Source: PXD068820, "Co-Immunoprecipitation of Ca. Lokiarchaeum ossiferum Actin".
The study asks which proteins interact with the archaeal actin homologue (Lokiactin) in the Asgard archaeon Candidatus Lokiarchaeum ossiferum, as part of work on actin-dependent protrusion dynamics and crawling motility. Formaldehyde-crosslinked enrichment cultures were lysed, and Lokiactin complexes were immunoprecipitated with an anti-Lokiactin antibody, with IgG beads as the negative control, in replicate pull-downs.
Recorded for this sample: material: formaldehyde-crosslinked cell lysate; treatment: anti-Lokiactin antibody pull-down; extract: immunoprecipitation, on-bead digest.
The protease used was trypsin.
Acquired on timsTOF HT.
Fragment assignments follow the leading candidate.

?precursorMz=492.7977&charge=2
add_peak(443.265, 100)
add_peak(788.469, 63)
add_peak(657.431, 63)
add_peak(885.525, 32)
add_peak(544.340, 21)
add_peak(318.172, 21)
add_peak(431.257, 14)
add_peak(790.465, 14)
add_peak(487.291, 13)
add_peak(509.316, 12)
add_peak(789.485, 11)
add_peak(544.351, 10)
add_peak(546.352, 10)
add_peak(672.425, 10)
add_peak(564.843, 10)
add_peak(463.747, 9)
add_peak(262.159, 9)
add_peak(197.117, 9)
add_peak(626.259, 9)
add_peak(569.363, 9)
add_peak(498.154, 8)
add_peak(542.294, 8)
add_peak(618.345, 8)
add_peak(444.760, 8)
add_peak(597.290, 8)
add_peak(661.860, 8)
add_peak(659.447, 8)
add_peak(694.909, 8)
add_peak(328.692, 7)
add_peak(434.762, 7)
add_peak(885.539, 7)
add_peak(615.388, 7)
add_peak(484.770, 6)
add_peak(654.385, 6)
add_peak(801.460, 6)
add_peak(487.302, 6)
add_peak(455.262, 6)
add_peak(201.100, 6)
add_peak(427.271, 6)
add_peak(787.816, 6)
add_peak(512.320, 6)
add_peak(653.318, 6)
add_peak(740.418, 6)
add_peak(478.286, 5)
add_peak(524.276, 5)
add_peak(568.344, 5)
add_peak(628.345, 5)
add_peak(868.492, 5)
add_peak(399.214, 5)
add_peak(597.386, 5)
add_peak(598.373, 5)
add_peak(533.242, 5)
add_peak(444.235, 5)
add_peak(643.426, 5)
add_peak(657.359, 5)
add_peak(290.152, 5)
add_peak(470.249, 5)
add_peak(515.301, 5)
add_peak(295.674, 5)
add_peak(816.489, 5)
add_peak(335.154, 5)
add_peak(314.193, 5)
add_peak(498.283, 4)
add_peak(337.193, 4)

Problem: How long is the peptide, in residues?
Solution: It contains 9 residues.

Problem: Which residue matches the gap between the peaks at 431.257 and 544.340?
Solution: Observed difference: 113.083. Matching residue: leucine or isoleucine (L/I). Residue mass: 113.084.

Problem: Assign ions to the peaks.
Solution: y3 at 318.172; y4 at 431.257; y8^2 at 443.265; y5 at 544.340; y6 at 657.431; y7 at 788.469; y8-17 at 868.492; y8 at 885.525

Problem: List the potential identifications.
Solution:
1. VPMILIGNK (prob. 99%)

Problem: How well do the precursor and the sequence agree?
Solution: Computed m/z 492.7992, giving -3.0 ppm error.

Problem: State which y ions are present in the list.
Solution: y3, y4, y5, y6, y7 and y8.